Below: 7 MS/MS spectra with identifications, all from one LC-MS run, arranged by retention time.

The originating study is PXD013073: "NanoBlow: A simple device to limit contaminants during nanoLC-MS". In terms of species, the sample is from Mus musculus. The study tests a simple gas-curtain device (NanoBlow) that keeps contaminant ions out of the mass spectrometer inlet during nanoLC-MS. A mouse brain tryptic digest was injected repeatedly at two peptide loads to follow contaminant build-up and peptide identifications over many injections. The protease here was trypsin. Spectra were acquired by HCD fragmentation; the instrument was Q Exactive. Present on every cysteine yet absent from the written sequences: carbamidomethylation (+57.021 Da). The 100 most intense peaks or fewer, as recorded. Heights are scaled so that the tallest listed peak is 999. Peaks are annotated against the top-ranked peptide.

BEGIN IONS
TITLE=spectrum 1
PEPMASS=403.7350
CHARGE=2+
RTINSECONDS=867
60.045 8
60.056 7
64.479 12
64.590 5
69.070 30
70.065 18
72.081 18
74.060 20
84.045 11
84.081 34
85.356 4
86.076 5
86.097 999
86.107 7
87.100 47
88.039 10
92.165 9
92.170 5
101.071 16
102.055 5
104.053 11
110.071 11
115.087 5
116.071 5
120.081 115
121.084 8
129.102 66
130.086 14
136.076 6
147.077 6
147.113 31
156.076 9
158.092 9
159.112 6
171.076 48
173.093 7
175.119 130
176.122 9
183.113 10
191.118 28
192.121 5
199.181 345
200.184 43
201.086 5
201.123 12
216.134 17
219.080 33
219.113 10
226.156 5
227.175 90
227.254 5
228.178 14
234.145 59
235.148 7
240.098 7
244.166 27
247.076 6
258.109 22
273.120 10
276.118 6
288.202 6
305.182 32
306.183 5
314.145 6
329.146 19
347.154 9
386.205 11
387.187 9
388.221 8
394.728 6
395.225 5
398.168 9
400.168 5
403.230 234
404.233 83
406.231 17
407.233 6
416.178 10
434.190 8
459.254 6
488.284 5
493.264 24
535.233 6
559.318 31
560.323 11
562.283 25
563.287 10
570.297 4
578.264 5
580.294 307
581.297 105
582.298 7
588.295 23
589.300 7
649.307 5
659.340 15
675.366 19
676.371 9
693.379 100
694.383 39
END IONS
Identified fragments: 147.11 -> y(1)+, 234.15 -> y(2)+, 305.18 -> y(3)+, 406.23 -> y(4)+, 493.26 -> y(5)+, 580.29 -> y(6)+, 693.38 -> y(7)+, 227.18 -> b(2)+, 129.10 -> y(1)-H2O+, 130.09 -> y(1)-NH3+, 216.13 -> y(2)-H2O+, 388.22 -> y(4)-H2O+, 562.28 -> y(6)-H2O+, 675.37 -> y(7)-H2O+, 199.18 -> a(2)+, 394.73 -> prec-H2O++, 395.23 -> prec-NH3++, 173.09 -> int TA, 183.11 -> int LS-H2O, 201.12 -> int LS, 258.11 -> int SST-H2O, 276.12 -> int SST, 347.15 -> int SSTA, 60.05 -> S immonium, 74.06 -> T immonium, 84.08 -> K-NH3 immonium, 86.10 -> L/I immonium, 87.10 -> L/I immonium iso1, 200.18 -> a(2)+ iso1, 228.18 -> b(2)+ iso1, 235.15 -> y(2)+ iso1, 306.18 -> y(3)+ iso1, 407.23 -> y(4)+ iso1, 563.29 -> y(6)-H2O+ iso1, 581.30 -> y(6)+ iso1, 582.30 -> y(6)+ iso2, 676.37 -> y(7)-H2O+ iso1, 694.38 -> y(7)+ iso1
Interpretation: ILSSTASK - 0.99
PTMs: none
Precursor error: +1.1 ppm
Share of listed intensity explained: 68%
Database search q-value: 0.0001
Protein's organism: Mus musculus
Observed mass: 805.455 Da

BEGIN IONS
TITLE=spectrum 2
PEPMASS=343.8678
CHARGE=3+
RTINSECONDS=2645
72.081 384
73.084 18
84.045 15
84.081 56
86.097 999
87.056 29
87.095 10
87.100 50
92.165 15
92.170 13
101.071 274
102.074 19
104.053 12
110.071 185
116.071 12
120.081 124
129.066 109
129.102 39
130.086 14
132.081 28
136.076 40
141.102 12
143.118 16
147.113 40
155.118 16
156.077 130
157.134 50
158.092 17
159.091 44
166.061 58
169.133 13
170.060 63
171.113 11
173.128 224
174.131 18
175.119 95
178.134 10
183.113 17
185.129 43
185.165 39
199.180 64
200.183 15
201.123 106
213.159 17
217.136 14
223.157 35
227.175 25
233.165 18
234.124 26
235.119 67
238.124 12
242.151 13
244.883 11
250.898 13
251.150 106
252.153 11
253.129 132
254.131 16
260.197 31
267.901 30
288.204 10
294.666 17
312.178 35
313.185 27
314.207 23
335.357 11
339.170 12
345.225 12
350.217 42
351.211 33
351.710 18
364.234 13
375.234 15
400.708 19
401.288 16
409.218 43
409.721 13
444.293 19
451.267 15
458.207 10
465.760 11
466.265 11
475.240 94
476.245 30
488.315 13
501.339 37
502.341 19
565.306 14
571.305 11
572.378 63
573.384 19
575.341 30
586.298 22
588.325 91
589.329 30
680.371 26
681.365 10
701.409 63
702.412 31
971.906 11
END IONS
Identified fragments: 175.12 -> y(1)+, 312.18 -> y(2)+, 475.24 -> y(3)+, 238.12 -> y(3)++, 588.33 -> y(4)+, 294.67 -> y(4)++, 701.41 -> y(5)+, 351.21 -> y(5)++, 451.27 -> y(7)++, 129.07 -> b(2)+, 158.09 -> y(1)-NH3+, 101.07 -> a(2)+, 173.13 -> int SL-CO, 183.11 -> int SL-H2O, 199.18 -> int LL-CO, 201.12 -> int SL, 227.18 -> int LL, 314.21 -> int SLL, 86.10 -> L/I immonium, 110.07 -> H immonium, 136.08 -> Y immonium, 87.10 -> L/I immonium iso1, 102.07 -> a(2)+ iso1, 174.13 -> int SL-CO iso1, 200.18 -> int LL-CO iso1, 351.71 -> y(5)++ iso1, 476.25 -> y(3)+ iso1, 589.33 -> y(4)+ iso1, 702.41 -> y(5)+ iso1
Interpretation: GASLLLYHR - 0.99
PTMs: none
Precursor error: +4.7 ppm
Share of listed intensity explained: 53%
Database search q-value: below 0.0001
Observed mass: 1028.582 Da

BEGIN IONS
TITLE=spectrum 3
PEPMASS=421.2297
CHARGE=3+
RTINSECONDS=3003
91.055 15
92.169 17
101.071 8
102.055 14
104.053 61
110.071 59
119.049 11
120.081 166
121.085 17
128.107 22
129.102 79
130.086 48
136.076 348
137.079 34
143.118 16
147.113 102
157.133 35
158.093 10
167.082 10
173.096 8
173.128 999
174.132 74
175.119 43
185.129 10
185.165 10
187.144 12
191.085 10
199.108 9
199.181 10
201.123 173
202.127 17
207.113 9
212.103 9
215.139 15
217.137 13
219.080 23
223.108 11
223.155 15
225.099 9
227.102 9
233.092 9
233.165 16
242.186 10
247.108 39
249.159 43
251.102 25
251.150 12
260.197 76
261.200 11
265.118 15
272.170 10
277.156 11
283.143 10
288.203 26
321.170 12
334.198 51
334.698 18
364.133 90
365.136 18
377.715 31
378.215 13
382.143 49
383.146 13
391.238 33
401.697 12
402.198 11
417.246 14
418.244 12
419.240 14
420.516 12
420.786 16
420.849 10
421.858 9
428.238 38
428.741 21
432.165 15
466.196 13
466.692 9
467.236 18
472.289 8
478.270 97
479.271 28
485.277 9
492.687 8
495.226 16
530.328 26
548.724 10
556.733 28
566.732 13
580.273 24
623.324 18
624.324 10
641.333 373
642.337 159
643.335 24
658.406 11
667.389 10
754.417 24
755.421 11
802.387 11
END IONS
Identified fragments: 147.11 -> y(1)+, 260.20 -> y(2)+, 391.24 -> y(3)+, 478.27 -> y(4)+, 641.33 -> y(5)+, 321.17 -> y(5)++, 754.42 -> y(6)+, 377.72 -> y(6)++, 485.28 -> y(8)++, 129.10 -> y(1)-H2O+, 130.09 -> y(1)-NH3+, 242.19 -> y(2)-H2O+, 623.32 -> y(5)-H2O+, 265.12 -> a(2)+, 364.13 -> int YSM-H2O, 382.14 -> int YSM, 495.23 -> int LYSM, 102.06 -> E immonium, 104.05 -> M immonium, 136.08 -> Y immonium, 137.08 -> Y immonium iso1, 261.20 -> y(2)+ iso1, 365.14 -> int YSM-H2O iso1, 378.22 -> y(6)++ iso1, 383.15 -> int YSM iso1, 479.27 -> y(4)+ iso1, 624.32 -> y(5)-H2O+ iso1, 642.34 -> y(5)+ iso1, 643.34 -> y(5)+ iso2, 755.42 -> y(6)+ iso1
Interpretation: YEKSLYSMIK - 0.90
PTMs: none
Precursor error: +19.7 ppm
Share of listed intensity explained: 42%
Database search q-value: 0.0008
Observed mass: 1260.667 Da

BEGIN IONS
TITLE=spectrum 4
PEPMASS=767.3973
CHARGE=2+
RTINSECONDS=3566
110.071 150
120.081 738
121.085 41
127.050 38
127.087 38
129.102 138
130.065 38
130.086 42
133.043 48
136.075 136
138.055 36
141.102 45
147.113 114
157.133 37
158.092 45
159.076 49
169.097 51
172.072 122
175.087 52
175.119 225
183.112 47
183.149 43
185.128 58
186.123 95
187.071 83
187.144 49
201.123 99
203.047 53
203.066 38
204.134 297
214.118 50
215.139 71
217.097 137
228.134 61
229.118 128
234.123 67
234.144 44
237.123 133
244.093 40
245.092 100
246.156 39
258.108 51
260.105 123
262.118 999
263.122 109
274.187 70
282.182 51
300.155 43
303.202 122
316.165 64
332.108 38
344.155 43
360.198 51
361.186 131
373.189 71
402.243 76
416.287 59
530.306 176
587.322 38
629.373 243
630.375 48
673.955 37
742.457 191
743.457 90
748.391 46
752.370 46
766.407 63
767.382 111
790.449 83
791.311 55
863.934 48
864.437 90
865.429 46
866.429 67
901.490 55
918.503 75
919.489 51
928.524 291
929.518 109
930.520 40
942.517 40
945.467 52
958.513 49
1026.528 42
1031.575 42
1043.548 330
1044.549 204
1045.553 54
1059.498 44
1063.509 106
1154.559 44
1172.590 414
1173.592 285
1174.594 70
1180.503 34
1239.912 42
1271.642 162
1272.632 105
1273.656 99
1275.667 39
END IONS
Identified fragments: 147.11 -> y(1)+, 204.13 -> y(2)+, 303.20 -> y(3)+, 416.29 -> y(4)+, 790.45 -> y(7)+, 918.50 -> y(8)+, 1275.67 -> y(11)+, 172.07 -> b(2)+, 129.10 -> y(1)-H2O+, 130.09 -> y(1)-NH3+, 186.12 -> y(2)-H2O+, 767.38 -> prec++, 133.04 -> C(cam) immonium
Interpretation: GNSDELQCTLLVGK - 0.90
PTMs: only the fixed ones
Precursor error: +19.3 ppm
Share of listed intensity explained: 13%
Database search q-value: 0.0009
Protein's organism: Mus musculus
Observed mass: 1532.780 Da

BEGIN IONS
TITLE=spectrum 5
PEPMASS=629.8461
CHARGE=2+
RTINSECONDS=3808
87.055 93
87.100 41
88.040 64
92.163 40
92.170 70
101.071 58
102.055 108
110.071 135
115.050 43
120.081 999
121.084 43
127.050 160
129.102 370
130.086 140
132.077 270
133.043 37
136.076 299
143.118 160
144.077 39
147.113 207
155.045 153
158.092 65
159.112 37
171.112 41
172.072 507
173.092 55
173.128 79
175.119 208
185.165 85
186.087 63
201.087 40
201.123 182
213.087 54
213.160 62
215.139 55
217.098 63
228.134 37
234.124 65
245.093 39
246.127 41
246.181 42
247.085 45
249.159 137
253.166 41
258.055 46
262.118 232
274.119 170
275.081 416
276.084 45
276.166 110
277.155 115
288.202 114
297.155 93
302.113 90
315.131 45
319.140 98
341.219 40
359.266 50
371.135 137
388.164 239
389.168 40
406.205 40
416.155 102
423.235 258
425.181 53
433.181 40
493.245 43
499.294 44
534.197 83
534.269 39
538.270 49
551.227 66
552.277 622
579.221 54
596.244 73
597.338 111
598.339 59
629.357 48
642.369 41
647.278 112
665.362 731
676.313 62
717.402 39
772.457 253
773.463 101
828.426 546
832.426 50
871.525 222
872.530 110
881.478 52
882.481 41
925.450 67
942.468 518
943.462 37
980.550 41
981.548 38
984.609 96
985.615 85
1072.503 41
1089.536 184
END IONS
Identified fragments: 147.11 -> y(1)+, 246.18 -> y(2)+, 359.27 -> y(3)+, 772.46 -> y(7)+, 871.53 -> y(8)+, 984.61 -> y(9)+, 275.08 -> b(2)+, 388.16 -> b(3)+, 129.10 -> y(1)-H2O+, 130.09 -> y(1)-NH3+, 258.06 -> b(2)-NH3+, 371.14 -> b(3)-NH3+, 87.06 -> a(1)+, 247.09 -> a(2)+, 102.06 -> E immonium, 133.04 -> C(cam) immonium, 276.08 -> b(2)+ iso1, 389.17 -> b(3)+ iso1, 773.46 -> y(7)+ iso1, 872.53 -> y(8)+ iso1, 985.62 -> y(9)+ iso1
Interpretation: NCLVGENLLVK - 0.99
PTMs: only the fixed ones
Precursor error: +2.0 ppm
Share of listed intensity explained: 22%
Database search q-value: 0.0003
Protein's organism: Mus musculus
Observed mass: 1257.678 Da
Probable co-eluting peptide: GNFNYIEFTR, 2+, precursor 630.80. Ions: 172.07 -> b(2)+, 175.12 -> y(1)+, 276.17 -> y(2)+, 319.14 -> b(3)+, 423.24 -> y(3)+, 433.18 -> b(4)+, 552.28 -> y(4)+, 596.24 -> b(5)+, 665.36 -> y(5)+, 828.43 -> y(6)+, 942.47 -> y(7)+, 1089.54 -> y(8)+

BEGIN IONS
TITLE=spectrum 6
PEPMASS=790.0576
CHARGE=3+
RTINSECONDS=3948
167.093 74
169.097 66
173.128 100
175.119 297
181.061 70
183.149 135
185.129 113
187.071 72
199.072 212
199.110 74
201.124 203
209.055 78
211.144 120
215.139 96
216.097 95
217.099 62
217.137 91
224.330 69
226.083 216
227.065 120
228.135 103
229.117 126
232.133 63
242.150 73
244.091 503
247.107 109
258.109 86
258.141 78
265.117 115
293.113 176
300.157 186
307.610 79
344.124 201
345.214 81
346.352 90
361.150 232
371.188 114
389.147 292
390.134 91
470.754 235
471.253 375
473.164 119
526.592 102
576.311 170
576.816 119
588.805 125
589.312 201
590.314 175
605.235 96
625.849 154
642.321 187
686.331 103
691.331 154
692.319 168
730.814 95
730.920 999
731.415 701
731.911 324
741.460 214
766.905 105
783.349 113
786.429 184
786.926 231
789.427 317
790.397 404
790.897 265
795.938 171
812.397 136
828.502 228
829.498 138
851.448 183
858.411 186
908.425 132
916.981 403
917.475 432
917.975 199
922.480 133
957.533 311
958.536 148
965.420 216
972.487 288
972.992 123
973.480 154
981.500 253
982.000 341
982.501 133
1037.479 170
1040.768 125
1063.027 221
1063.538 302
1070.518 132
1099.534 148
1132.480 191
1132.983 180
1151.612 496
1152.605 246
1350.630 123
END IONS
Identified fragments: 175.12 -> y(1)+, 741.46 -> y(7)+, 828.50 -> y(8)+, 957.53 -> y(9)+, 1151.61 -> y(11)+, 576.31 -> y(11)++, 625.85 -> y(12)++, 730.92 -> y(14)++, 916.98 -> y(17)++, 981.50 -> y(18)++, 1063.03 -> y(19)++, 244.09 -> b(2)+, 470.75 -> y(9)-NH3++, 786.43 -> y(15)-H2O++, 786.93 -> y(15)-NH3++, 972.49 -> y(18)-H2O++, 226.08 -> b(2)-H2O+, 227.07 -> b(2)-NH3+, 389.15 -> b(3)-H2O+, 390.13 -> b(3)-NH3+, 216.10 -> a(2)+, 183.15 -> int PL-CO, 185.13 -> int LA, 211.14 -> int PL, 215.14 -> int IT, 258.11 -> int QE, 265.12 -> int YE-CO, 293.11 -> int YE, 576.82 -> y(11)++ iso1, 731.42 -> y(14)++ iso1, 731.91 -> y(14)++ iso2, 829.50 -> y(8)+ iso1, 917.48 -> y(17)++ iso1, 917.98 -> y(17)++ iso2, 958.54 -> y(9)+ iso1, 972.99 -> y(18)-H2O++ iso1, 982.00 -> y(18)++ iso1, 982.50 -> y(18)++ iso2, 1063.54 -> y(19)++ iso1
Interpretation: ENYEDQEPLVGHESPITLAAR - 0.99
PTMs: none
Precursor error: +7.0 ppm
Share of listed intensity explained: 54%
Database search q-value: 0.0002
Protein's organism: Mus musculus
Observed mass: 2367.151 Da

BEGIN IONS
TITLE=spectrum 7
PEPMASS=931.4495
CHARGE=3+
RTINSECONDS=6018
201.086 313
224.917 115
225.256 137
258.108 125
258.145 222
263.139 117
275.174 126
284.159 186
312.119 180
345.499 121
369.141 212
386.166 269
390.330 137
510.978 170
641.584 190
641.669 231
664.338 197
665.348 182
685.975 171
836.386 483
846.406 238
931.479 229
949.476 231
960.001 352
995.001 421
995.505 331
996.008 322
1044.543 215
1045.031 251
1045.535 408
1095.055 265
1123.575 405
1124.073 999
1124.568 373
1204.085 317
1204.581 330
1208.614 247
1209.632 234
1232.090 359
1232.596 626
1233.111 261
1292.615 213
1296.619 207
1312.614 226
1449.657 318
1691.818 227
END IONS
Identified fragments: 275.17 -> y(2)+, 664.34 -> y(6)+, 836.39 -> y(8)+, 949.48 -> y(9)+, 1312.61 -> y(12)+, 1449.66 -> y(13)+, 1691.82 -> y(15)+, 846.41 -> y(15)++, 995.00 -> y(18)++, 1044.54 -> y(19)++, 1095.06 -> y(20)++, 1123.58 -> y(21)++, 1232.09 -> y(23)++, 1296.62 -> y(24)++, 201.09 -> b(2)+, 258.15 -> y(2)-NH3+, 312.12 -> b(3)-H2O+, 369.14 -> b(4)-H2O+, 258.11 -> int AEG, 995.51 -> y(18)++ iso1, 996.01 -> y(18)++ iso2, 1124.07 -> y(21)++ iso1, 1124.57 -> y(21)++ iso2, 1232.60 -> y(23)++ iso1
Interpretation: EAEGCGTVALLLEHSFELGDGANFQK - 0.99
PTMs: only the fixed ones
Precursor error: +5.1 ppm
Share of listed intensity explained: 61%
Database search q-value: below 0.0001
Protein's organism: Mus musculus
Observed mass: 2791.327 Da